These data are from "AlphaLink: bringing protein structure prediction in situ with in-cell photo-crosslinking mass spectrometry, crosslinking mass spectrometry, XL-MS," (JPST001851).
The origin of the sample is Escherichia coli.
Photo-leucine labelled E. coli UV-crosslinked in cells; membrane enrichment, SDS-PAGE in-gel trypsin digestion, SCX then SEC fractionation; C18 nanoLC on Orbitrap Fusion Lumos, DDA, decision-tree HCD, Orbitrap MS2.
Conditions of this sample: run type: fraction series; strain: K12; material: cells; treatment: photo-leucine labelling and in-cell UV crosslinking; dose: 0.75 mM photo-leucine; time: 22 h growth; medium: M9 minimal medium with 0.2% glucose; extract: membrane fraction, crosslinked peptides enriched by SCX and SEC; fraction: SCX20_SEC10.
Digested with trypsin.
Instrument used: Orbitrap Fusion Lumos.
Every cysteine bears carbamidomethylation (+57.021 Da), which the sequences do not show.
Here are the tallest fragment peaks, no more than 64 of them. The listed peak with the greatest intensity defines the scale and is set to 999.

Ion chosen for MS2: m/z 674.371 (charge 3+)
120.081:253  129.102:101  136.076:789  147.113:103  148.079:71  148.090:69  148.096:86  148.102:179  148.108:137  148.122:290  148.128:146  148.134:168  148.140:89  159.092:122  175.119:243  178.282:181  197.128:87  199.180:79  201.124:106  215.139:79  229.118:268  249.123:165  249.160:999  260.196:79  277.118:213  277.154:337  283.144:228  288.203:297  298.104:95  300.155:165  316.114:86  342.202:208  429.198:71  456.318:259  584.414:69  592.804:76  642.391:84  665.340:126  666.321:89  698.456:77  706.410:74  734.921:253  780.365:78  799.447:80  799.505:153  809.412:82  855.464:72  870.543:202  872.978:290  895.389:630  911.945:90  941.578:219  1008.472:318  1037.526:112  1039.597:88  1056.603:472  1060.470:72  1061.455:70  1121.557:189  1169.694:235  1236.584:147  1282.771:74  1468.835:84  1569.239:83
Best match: LYFEGELIDAATNKPVIK
P(correct): 99%
Modified residues: none | Theoretical neutral mass: 2020.0881 Da | Matched intensity: 58% | Bond coverage: 15 of 17 | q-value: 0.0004 | Source protein: Uncharacterized lipoprotein YdcL (ydcL, P64452) | Measured neutral mass: 2020.091 Da | Residues whose order the peaks leave open: L1-Y2, P15-V16
Marked peaks: 120.081 (F immonium) | 129.102 (y_1-H2O) | 136.076 (Y immonium) | 147.113 (y_1) | 197.128 (int PV) | 201.124 (int ID-CO) | 229.118 (int ID) | 249.123 (int FE-CO) | 249.160 (a_2) | 260.196 (y_2) | 277.118 (int FE) | 277.154 (b_2) | 298.104 (int EGE-H2O) | 300.155 (int GEL) | 316.114 (int EGE) | 342.202 (int LID) | 429.198 (int EGEL) | 456.318 (y_4) | 584.414 (y_5) | 698.456 (y_6) | 706.410 (y_13²⁺) | 734.921 (y_14²⁺) | 799.447 (y_15²⁺) | 799.505 (y_7) | 870.543 (y_8) | 872.978 (y_16²⁺) | 941.578 (y_9) | 1056.603 (y_10) | 1169.694 (y_11) | 1282.771 (y_12) | 1468.835 (y_14)